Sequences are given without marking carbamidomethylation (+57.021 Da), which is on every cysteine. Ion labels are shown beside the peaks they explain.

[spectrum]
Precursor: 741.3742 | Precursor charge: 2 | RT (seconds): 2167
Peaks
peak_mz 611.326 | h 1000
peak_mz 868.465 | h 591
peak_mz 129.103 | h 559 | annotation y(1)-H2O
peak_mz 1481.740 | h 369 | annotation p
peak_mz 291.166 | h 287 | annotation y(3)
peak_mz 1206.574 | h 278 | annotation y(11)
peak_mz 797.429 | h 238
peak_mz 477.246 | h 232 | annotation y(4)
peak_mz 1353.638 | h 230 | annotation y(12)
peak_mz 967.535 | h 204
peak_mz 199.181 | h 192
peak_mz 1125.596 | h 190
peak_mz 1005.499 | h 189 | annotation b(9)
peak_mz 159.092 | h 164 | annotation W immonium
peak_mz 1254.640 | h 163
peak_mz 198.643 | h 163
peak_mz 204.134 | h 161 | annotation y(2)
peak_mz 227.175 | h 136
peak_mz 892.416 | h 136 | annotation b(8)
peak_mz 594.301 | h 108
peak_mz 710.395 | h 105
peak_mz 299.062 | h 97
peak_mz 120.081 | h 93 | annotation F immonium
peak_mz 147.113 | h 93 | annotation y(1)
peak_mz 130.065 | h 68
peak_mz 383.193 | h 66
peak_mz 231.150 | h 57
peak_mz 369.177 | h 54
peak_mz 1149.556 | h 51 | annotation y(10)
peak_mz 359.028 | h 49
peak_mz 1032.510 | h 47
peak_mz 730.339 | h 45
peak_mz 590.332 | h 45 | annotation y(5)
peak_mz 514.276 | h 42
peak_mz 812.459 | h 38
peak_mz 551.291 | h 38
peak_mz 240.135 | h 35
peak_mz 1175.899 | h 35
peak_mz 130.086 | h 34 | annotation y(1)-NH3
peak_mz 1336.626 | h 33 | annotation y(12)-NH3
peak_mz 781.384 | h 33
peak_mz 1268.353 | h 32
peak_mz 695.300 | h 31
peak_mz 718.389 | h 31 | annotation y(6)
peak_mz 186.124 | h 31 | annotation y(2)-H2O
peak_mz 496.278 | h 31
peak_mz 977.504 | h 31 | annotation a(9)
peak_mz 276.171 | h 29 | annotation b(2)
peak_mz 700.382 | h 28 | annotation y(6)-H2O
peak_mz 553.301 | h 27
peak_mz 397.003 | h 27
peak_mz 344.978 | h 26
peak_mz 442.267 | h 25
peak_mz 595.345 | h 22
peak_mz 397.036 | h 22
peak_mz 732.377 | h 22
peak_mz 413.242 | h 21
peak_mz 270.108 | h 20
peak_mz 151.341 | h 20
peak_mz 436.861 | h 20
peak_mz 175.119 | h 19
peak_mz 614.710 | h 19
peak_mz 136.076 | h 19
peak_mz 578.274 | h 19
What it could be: {"KFGSTNEQLWSGK": 0.99}
PTMs: none
Elemental formula: C66H100N18O21
Calculated mass: 1480.7310 Da
Mass error: +1.9 ppm
Explained intensity: 42%
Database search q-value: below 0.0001
Stretches of unproven order: S4-E7
Likely co-fragmented peptide: IIEGTVASVPPQGGR (2+), giving y(1) (175.119), b(2) (227.175), b(4) (413.242), y(5) (514.276), y(6) (611.326), y(7) (710.395), y(8) (797.429), y(9) (868.465), y(10) (967.535), y(12) (1125.596), y(13) (1254.640)

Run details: The sample: organism: Treponema phagedenis; material: cell pellet. The protein sample was treated with trypsin for digestion. Instrument = Q Exactive.